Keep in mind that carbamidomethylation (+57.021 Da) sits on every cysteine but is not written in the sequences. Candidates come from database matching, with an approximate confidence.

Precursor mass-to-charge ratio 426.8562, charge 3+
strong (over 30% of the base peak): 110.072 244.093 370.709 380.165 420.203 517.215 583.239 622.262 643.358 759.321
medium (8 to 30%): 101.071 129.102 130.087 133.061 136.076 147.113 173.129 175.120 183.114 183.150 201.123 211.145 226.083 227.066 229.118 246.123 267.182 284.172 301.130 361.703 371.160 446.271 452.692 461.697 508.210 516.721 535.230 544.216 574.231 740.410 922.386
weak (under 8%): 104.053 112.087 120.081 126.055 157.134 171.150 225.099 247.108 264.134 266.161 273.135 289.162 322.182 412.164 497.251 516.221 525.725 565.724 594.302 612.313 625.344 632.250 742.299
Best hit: LDQYHSDMNR - 99%
Mods: none
Mass error: +0.7 ppm
Share of listed intensity explained: 65%
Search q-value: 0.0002
Species: Plasmodium falciparum
Neutral mass: 1277.547 Da
What each peak is: 101.07: imm(Q), 104.05: imm(M), 110.07: imm(H), 112.09: imm(R-NH3), 136.08: imm(Y), 175.12: y1, 201.12: a2, 225.10: int. HS, 229.12: b2, 244.09: int. DQ, 273.14: int. YH-CO, 289.16: y2, 301.13: int. YH, 371.16: y6-H2O++, 380.17: y6++, 420.20: y3, 452.69: y7-H2O++, 461.70: y7++, 516.22: int. QYHS, 516.72: y8-H2O++, 517.22: y4-H2O, 525.73: y8++, 535.23: y4, 544.22: b9-NH3++, 574.23: y9-H2O++, 583.24: y9++, 622.26: y5, 742.30: y6-NH3, 759.32: y6, 922.39: y7

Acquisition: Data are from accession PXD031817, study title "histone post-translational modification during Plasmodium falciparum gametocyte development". In terms of species, the sample is from Plasmodium falciparum 3D7. Sample details: strain: 3D7; material: gametocytes; extract: acid-extracted histones, in-gel digest. Proteins were proteolysed with trypsin. Data were collected on Q Exactive Plus.